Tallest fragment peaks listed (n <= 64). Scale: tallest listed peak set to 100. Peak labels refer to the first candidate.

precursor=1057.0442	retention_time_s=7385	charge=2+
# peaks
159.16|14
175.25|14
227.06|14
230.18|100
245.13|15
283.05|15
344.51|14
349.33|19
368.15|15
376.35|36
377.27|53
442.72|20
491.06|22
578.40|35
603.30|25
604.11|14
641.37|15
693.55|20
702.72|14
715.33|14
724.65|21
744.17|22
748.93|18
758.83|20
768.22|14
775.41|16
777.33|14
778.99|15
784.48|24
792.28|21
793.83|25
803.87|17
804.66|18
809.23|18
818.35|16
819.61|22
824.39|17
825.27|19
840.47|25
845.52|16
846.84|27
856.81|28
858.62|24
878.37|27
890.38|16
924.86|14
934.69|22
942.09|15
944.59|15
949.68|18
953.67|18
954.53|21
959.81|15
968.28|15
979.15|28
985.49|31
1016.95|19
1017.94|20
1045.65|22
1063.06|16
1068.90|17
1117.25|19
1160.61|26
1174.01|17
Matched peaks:
mz,ion
376.35,y1
578.40,y3
840.47,y5
953.67,y6
377.27,b1
603.30,b3
845.52,b5
1045.65,b7
1160.61,b8
349.33,a1
Putative peptide: [TMT6plex]-FPELEAEDIFDSDK[TMT6plex] (confidence 99%)
PTMs: a TMT 6/10/11-plex tag on the N-terminus and a TMT 6/10/11-plex tag on K14
Calculated monoisotopic mass: 2112.0669 Da
Error: +3.3 ppm
Intensity explained: 20%
Source protein: Calmin (CLMN, Q96JQ2)
Location: 290-303
Measured neutral mass: 2112.074 Da

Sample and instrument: The sample analysed here came from Homo sapiens. Digestion: trypsin. How were the spectra acquired? On Orbitrap Fusion, using HCD. Fragments were measured at unit resolution, so match them within 0.5 m/z.